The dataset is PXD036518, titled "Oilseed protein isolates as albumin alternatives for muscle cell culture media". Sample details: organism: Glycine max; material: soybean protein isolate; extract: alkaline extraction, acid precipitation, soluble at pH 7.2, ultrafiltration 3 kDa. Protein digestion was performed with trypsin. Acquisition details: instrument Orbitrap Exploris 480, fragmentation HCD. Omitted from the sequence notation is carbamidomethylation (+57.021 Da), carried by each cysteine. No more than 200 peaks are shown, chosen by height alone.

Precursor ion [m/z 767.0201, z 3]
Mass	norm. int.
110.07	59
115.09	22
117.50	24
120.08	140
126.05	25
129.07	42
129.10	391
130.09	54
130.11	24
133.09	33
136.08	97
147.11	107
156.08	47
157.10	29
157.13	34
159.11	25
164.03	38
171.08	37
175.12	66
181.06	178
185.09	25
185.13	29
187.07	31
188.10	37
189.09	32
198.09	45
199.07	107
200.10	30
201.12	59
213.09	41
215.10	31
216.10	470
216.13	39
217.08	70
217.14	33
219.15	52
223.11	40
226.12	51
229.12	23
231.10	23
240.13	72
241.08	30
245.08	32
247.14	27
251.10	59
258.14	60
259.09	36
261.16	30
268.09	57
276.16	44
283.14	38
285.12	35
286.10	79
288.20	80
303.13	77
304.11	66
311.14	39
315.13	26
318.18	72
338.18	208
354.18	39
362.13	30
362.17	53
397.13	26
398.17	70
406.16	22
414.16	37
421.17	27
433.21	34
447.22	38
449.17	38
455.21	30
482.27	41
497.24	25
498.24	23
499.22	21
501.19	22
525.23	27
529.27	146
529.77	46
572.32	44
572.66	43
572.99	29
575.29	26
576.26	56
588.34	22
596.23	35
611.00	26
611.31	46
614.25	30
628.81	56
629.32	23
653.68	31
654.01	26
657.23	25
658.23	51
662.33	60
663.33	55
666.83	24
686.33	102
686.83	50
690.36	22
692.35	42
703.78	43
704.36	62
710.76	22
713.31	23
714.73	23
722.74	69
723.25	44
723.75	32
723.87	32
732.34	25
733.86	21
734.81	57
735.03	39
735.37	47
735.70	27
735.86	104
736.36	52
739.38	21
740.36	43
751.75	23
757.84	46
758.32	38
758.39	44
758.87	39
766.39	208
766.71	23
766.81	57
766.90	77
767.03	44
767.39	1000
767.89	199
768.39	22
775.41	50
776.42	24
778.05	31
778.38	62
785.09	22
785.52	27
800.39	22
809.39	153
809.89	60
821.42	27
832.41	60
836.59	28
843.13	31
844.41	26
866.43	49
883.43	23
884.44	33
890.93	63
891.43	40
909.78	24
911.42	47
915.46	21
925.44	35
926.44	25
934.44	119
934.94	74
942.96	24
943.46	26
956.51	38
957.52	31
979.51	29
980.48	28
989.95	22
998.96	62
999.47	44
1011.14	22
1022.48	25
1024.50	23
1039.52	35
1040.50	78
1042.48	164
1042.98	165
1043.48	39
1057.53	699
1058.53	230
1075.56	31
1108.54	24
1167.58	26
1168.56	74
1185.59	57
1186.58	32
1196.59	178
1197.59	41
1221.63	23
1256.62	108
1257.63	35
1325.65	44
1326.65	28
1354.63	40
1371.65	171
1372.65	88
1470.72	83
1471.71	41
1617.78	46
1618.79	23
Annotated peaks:
147.11: y1
261.16: y2
318.18: y3
447.22: y4
576.26: y5
704.36: y6
832.41: y7
1057.53: y9
529.27: y9 2+
1185.59: y10
1256.62: y11
628.81: y11 2+
1371.65: y12
686.33: y12 2+
1470.72: y13
735.86: y13 2+
1617.78: y14
809.39: y14 2+
890.93: y15 2+
934.44: y16 2+
998.96: y17 2+
1042.48: y18 2+
216.10: b2
303.13: b3
129.10: y1-H2O
130.09: y1-NH3
1039.52: y9-H2O
1040.50: y9-NH3
1167.58: y10-H2O
1168.56: y10-NH3
1354.63: y12-NH3
800.39: y14-H2O 2+
925.44: y16-H2O 2+
989.95: y17-H2O 2+
198.09: b2-H2O
199.07: b2-NH3
285.12: b3-H2O
286.10: b3-NH3
414.16: b4-H2O
501.19: b5-H2O
188.10: a2
187.07: int DA
189.09: int SE-CO
200.10: int AQ
215.10: int VD
217.08: int SE
219.15: int FV-CO
223.11: int SY-CO
226.12: int QP
231.10: int EE-CO
240.13: int KE-H2O
241.08: int EE-H2O
247.14: int FV
251.10: int SY
258.14: int KE
259.09: int EE
283.14: int YF-CO
304.11: int SES
311.14: int YF
315.13: int DAQ
354.18: int QPQ
362.17: int FVD
398.17: int SYF
433.21: int FVDA
482.27: int PQQK
497.24: int SYFV
525.23: int YFVD
611.31: int PQQKE
740.36: int PQQKEE
120.08: F immonium
136.08: Y immonium
130.11: y1-H2O 13C
529.77: y9 2+ 13C
629.32: y11 2+ 13C
686.83: y12 2+ 13C
736.36: y13 2+ 13C
809.89: y14 2+ 13C
891.43: y15 2+ 13C
934.94: y16 2+ 13C
999.47: y17 2+ 13C
1042.98: y18 2+ 13C
1043.48: y18 2+ 13C2
1058.53: y9 13C
1186.58: y10 13C
1257.63: y11 13C
1372.65: y12 13C
1618.79: y14 13C
Sequence: SQSESYFVDAQPQQKEEGNK - high, 99%
Chemical formula: C97H147N27O38
Calculated mass: 2298.0400 Da
Mass error: -0.7 ppm
Bonds covered: 17 of 19
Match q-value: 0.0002
Order not fixed by the main ion series: S1-Q2, P12-Q13